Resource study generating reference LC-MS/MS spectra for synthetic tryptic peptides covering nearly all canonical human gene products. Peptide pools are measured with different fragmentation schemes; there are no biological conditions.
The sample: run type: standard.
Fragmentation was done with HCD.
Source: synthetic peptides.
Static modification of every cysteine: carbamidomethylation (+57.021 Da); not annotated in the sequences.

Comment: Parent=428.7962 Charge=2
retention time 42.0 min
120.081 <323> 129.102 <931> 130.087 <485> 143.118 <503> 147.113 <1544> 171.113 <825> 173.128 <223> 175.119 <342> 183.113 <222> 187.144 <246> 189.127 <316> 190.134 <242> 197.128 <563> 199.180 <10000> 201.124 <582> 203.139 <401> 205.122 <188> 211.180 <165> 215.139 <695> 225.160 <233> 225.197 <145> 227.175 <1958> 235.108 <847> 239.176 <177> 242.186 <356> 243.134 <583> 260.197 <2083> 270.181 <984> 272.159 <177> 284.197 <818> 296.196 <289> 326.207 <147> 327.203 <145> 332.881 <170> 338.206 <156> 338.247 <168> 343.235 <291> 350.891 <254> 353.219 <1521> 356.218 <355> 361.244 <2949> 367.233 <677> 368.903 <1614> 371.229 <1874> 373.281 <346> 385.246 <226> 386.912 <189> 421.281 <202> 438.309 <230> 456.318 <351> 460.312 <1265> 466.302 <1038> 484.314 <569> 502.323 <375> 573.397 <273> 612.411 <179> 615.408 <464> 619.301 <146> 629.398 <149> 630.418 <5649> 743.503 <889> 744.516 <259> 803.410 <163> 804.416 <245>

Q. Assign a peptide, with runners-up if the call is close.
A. LIGIVTLK
Reliability: 99%

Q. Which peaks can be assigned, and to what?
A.
129.102  y1-H2O
130.087  y1-NH3
143.118  internal IG-CO
147.113  y1
171.113  internal IG
173.128  internal VT-CO
183.113  internal VT-H2O
187.144  internal TL-CO
197.128  internal TL-H2O
199.180  a2
201.124  internal VT
215.139  internal TL
227.175  b2
242.186  y2-H2O
260.197  y2
270.181  internal GIV
284.197  b3
343.235  y3-H2O
361.244  y3
371.229  internal GIVT
460.312  y4
573.397  y5
612.411  y6-H2O
630.418  y6
743.503  y7

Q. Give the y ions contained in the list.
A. y1, y2, y3, y4, y5, y6 and y7.